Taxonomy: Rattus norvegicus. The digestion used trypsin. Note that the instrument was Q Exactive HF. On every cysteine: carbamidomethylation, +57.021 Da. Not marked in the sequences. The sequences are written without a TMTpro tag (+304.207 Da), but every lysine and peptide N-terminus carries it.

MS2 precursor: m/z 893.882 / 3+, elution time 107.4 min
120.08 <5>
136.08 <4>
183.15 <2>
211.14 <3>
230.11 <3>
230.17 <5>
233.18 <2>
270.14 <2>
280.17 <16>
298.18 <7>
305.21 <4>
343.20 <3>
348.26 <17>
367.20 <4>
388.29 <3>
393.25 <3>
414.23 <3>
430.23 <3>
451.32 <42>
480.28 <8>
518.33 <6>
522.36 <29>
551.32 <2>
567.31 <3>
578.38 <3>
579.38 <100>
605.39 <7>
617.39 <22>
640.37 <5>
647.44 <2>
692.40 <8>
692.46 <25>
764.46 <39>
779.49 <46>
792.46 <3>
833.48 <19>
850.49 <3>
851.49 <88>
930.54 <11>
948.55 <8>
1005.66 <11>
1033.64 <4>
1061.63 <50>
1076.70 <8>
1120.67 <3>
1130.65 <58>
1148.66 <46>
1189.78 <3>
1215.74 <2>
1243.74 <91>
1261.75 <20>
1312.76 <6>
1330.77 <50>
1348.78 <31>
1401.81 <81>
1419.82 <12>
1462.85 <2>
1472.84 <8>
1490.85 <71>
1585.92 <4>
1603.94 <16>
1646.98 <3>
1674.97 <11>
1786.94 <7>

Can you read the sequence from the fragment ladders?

The 3+ precursor ion, m/z 893.882, has neutral mass 2678.624 Da.

y-ion ladder, read starting at the C-terminus, from H2O plus a proton (19.018):
y1 451.32: +432.30 = K(+304.21)
y2 522.36: +71.04 = A
y3 579.38: +57.02 = G
y4 692.46: +113.08 = L/I
y5 779.49: +87.03 = S
y7 1005.66: +226.17 = maybe L/I + L/I
y8 1076.70: +71.04 = A
y9 1189.78: +113.08 = L/I
What is left from the last y ion to MH+: 1489.85 = a stretch of undetermined residues

b ions, from the N-terminus, starting at a proton (1.007):
b2 518.33: +517.32 = tentatively G + R, or N + V, after taking off the terminal +304.21, order unknown
b3 617.39: +99.06 = V
b4 764.46: +147.07 = F
b5 851.49: +87.03 = S
b6 948.55: +97.06 = P
b7 1061.63: +113.08 = L/I
b8 1148.66: +87.03 = S
b9 1261.75: +113.09 = L/I
b10 1348.78: +87.03 = S
b11 1419.82: +71.04 = A
b12 1490.85: +71.03 = A
b13 1603.94: +113.09 = L/I
b14 1674.97: +71.03 = A

These singly charged ions give only part of the sequence: {517.32}VFSPLSLSAALA{226.17}SLGAK. Leu and Ile weigh the same, so both are written L.

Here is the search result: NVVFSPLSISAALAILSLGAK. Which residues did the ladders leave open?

[TMTpro]-NV accounts for the 517.32 gap (calc. 517.318).
IL accounts for the 226.17 gap (calc. 226.168).
Calculated mass 2678.623 Da; observed 2678.624 Da.

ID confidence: firm
Peak assignments: [(579.38, "y3"), (1243.74, "b9-H2O"), (851.49, "b5"), (1401.81, "b11-H2O"), (1490.85, "b12"), (1130.65, "b8-H2O"), (1330.77, "b10-H2O"), (1061.63, "b7"), (779.49, "y5"), (1148.66, "b8"), (451.32, "y1"), (764.46, "b4"), (1348.78, "b10"), (522.36, "y2"), (692.46, "y4"), (617.39, "b3"), (1261.75, "b9"), (833.48, "b5-H2O"), (1603.94, "b13"), (280.17, "SPL-H2O internal"), (1419.82, "b11"), (1005.66, "y7"), (1674.97, "b14"), (930.54, "b6-H2O"), (1472.84, "b12-H2O"), (1076.70, "y8"), (948.55, "b6"), (298.18, "SPL internal"), (518.33, "b2"), (120.08, "imm(F)"), (1585.92, "b13-H2O"), (1033.64, "a7"), (305.21, "intact tag"), (1120.67, "a8"), (343.20, "ISAA internal"), (211.14, "PL internal"), (1646.98, "a14"), (230.11, "SAA internal"), (1189.78, "y9"), (1462.85, "a12"), (183.15, "PL-CO internal")]